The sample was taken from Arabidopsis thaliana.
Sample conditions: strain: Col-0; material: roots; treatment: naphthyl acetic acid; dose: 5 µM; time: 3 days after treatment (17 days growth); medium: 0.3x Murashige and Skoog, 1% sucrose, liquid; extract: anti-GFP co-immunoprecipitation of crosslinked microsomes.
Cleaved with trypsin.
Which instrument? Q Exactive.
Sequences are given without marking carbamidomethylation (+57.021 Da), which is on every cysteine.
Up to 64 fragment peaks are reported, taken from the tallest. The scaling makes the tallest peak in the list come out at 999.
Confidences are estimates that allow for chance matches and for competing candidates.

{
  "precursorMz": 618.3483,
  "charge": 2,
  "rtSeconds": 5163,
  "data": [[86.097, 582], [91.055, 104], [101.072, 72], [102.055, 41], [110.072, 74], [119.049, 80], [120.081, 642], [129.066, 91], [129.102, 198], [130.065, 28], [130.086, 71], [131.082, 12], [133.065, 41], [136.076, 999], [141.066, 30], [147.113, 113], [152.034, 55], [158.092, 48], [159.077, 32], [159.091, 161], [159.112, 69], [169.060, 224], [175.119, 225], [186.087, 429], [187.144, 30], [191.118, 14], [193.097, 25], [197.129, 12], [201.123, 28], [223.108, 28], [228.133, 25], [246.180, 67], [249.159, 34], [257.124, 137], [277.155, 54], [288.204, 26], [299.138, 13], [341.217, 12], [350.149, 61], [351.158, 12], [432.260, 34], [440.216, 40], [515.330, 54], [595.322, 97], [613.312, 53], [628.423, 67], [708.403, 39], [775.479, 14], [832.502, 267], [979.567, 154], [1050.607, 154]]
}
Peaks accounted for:
| m/z | ion |
|---|---|
| 175.119 | y(1) |
| 288.204 | y(2) |
| 515.330 | y(4) |
| 628.423 | y(5) |
| 775.479 | y(6) |
| 832.502 | y(7) |
| 979.567 | y(8) |
| 1050.607 | y(9) |
| 186.087 | b(2) |
| 257.124 | b(3) |
| 169.060 | b(2)-17 |
| 158.092 | a(2) |
| 228.133 | internal-LN |
| 341.217 | internal-LNL |
| 86.097 | L/I immonium |
| 101.072 | Q immonium |
| 120.081 | F immonium |
Putative peptide: GQAFGFLNLLR - 99%
Molecular formula: C58H90N16O14; Order taken from the database: G1-Q2, N8-L9